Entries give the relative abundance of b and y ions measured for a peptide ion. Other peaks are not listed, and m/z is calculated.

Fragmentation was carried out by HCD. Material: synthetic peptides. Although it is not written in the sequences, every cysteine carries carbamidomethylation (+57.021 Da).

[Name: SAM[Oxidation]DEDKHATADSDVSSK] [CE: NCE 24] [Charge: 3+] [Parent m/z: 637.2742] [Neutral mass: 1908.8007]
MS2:
234.14 0.25 <y2>
420.25 0.48 <y4>
465.68 0.59 <b8^2+>
501.20 1.00 <b9^2+>
551.73 0.35 <b10^2+>
623.31 0.61 <y12^2+>
737.33 0.25 <y7>
745.79 0.81 <b14^2+>
802.86 0.56 <y15^2+>
808.37 0.55 <y8>
876.37 0.46 <y16^2+>
882.35 0.31 <b17^2+>
909.42 0.66 <y9>
980.45 0.34 <y10>

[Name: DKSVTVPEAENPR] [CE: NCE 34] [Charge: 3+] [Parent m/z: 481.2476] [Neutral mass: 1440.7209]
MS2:
175.12 1.00 <y1>
244.13 0.10 <b2>
272.17 0.19 <y2>
331.16 0.03 <b3>
386.21 0.16 <y3>
406.70 0.81 <y7^2+>
430.23 0.07 <b4>
515.26 0.17 <y4>
531.28 0.15 <b5>
586.29 0.67 <y5>
630.35 0.15 <b6>
715.34 0.33 <y6>
812.39 0.36 <y7>

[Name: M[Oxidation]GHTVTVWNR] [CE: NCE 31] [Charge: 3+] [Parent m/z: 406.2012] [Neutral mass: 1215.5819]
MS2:
175.12 0.43 <y1>
289.16 0.32 <y2>
342.12 0.07 <b3>
443.17 0.06 <b4>
475.24 1.00 <y3>
542.24 0.07 <b5>
574.31 0.29 <y4>
643.29 0.09 <b6>
675.36 0.25 <y5>

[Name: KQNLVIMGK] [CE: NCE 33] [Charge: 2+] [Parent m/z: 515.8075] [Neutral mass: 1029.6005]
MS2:
147.11 1.00 <y1>
204.13 0.65 <y2>
257.16 0.12 <b2>
335.17 0.53 <y3>
448.26 0.34 <y4>
484.29 0.09 <b4>
547.33 0.17 <y5>
583.36 0.29 <b5>
660.41 0.10 <y6>
696.44 0.31 <b6>
774.45 0.40 <y7>
827.48 0.14 <b7>
884.50 0.19 <b8>
902.51 0.46 <y8>

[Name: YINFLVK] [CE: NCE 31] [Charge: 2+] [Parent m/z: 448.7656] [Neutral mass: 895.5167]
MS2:
147.11 0.20 <y1>
246.18 0.35 <y2>
277.15 0.15 <b2>
359.27 0.21 <y3>
367.23 0.01 <y6^2+>
391.20 0.08 <b3>
506.33 0.15 <y4>
538.27 0.04 <b4>
620.38 1.00 <y5>
651.35 0.01 <b5>
733.46 0.37 <y6>

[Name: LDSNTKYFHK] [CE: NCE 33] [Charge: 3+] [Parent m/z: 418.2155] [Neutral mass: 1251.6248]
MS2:
147.11 1.00 <y1>
229.12 0.07 <b2>
284.17 0.23 <y2>
412.23 0.05 <y6^2+>
430.19 0.01 <b4>
431.24 0.09 <y3>
469.25 0.10 <y7^2+>
512.76 0.17 <y8^2+>
570.28 0.22 <y9^2+>
594.30 0.16 <y4>
823.45 0.09 <y6>
937.49 0.02 <y7>